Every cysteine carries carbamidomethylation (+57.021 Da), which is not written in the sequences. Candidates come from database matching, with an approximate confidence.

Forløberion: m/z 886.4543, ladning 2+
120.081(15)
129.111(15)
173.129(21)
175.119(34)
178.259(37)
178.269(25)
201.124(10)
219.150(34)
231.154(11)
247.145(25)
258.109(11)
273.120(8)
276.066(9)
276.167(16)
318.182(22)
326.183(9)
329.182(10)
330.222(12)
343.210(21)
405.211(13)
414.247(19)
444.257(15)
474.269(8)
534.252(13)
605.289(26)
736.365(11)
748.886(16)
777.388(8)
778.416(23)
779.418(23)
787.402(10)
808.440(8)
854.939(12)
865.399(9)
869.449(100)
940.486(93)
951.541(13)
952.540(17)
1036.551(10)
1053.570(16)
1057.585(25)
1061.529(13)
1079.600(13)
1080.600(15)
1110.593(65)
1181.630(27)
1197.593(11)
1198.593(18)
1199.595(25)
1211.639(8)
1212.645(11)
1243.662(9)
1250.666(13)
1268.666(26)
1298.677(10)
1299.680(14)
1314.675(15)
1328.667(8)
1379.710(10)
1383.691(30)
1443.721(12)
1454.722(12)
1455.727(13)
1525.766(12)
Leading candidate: FVAANSAGIAPETEAPAR (prob. 90%)
Formula: C77H122N22O26
Matched intensity: 21%
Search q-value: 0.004
Source protein: DUF2497 domain-containing protein (NXC12_CH01896, A0AAN1BG64)
Organism: Rhizobium etli
Observed mass: 1770.894 Da
Peak identities: imm(F) at 120.081, y1 at 175.119, a2 at 219.150, b2 at 247.145, b3 at 318.182, y3-NH3 at 326.183, y3 at 343.210, y4 at 414.247, y10-H2O at 1036.551, y14 at 1383.691, y15 at 1454.722, y15 isotope at 1455.727, y16 at 1525.766

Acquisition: Material from Rhizobium etli CFN 42 was analysed. Cleaved with trypsin. Recorded with HCD fragmentation (instrument: LTQ).